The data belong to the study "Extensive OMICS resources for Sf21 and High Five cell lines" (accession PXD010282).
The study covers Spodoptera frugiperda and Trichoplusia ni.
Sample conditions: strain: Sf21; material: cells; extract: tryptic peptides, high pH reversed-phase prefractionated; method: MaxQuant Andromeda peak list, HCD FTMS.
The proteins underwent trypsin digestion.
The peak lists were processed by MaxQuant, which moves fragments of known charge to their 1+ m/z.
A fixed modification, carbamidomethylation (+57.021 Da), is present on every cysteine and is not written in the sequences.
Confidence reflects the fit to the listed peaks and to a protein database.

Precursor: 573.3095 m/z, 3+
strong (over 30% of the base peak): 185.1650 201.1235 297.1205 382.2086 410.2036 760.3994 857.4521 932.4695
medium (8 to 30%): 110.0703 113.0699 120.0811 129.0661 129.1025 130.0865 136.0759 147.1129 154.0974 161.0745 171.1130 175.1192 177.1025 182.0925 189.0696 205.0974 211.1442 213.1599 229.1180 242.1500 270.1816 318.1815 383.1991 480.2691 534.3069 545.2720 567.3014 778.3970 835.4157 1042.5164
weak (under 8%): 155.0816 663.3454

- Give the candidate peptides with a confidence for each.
  LVGFLQQPGPNSPHAR
Certainty: 99%

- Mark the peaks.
  110.07 (imm. H); 120.08 (imm. F); 175.12 (y1); 185.17 (a2); 213.16 (b2); 270.18 (b3); 318.18 (GFL internal); 480.27 (y4); 567.30 (y5); 778.40 (y7); 835.42 (y8); 932.47 (y9); 1042.52 (y10-H2O)

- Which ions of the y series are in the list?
  y1, y4, y5, y7, y8 and y9.

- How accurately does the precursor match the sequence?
  The calculated m/z equals 573.3093; accordingly, the error equals +0.4 ppm.